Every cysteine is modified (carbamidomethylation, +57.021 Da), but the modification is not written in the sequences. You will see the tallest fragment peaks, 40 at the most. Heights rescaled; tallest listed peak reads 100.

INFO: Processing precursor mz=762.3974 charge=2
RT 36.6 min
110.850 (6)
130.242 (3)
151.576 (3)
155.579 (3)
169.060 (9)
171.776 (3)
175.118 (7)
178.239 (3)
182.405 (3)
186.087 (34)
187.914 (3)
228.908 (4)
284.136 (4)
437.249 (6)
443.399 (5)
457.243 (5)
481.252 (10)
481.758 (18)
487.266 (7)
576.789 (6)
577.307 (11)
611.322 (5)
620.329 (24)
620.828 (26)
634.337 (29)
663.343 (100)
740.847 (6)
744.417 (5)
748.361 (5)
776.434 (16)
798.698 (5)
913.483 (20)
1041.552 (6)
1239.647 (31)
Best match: GQVPTQHIPEVYR, 0.99
Modified residues: none
Calculated mass: 1522.7892 Da
Explained intensity: 70%
Backbone bonds with an ion: 8 of 12
Protein: BTB/POZ domain-containing protein KCTD14 (KCTD14, Q9BQ13)
Residues: 96-108
Taxon: Homo sapiens
Measured neutral mass: 1522.780 Da
Peak annotations:
| m/z | ion |
|---|---|
| 175.118 | y(1) |
| 437.249 | y(3) |
| 663.343 | y(5) |
| 776.434 | y(6) |
| 913.483 | y(7) |
| 457.243 | y(7) 2+ |
| 1041.552 | y(8) |
| 1239.647 | y(10) |
| 620.329 | y(10) 2+ |
| 186.087 | b(2) |
| 611.322 | b(6) |
| 748.361 | b(7) |
| 169.060 | b(2)-NH3 |
| 577.307 | int. PTQHI |
| 620.828 | y(10) 2+ isotope |

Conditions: Species sampled: Homo sapiens. Note that fragmentation was by HCD.